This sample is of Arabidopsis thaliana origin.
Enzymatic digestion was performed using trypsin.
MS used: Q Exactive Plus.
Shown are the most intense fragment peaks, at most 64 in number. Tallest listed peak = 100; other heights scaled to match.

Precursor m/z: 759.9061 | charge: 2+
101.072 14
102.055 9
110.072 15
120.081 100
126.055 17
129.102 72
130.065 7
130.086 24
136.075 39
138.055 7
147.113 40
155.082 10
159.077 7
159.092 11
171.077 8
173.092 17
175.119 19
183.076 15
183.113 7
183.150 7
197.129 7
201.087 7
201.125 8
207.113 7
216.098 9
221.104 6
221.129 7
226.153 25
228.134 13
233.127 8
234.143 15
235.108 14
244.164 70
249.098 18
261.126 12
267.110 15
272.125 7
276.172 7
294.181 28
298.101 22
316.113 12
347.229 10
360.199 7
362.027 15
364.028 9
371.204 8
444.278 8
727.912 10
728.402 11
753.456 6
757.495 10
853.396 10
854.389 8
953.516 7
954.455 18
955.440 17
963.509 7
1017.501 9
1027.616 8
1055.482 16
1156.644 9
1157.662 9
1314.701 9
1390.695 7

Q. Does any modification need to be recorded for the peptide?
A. Yes, the peptide carries oxidation on M7.

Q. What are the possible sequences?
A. KPYIASM[+15.9949]GVYVFK (near certain)

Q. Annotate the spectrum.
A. 120.081 [F immonium], 129.102 [y1-H2O], 130.086 [y1-NH3], 136.075 [Y immonium], 147.113 [y1], 226.153 [b2], 294.181 [y2], 371.204 [b3-H2O], 963.509 [b9], 1017.501 [y9], 1390.695 [y12]

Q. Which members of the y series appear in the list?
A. y1, y2, y9 and y12.

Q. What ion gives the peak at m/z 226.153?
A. mz=226.153; ion=b2; description=the first 2 residues (KP), charge 1+

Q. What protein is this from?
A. Glucose-1-phosphate adenylyltransferase large subunit 1, chloroplastic (ADG2, P55229), residues 297 to 309; number of other genes with the same peptide: 3.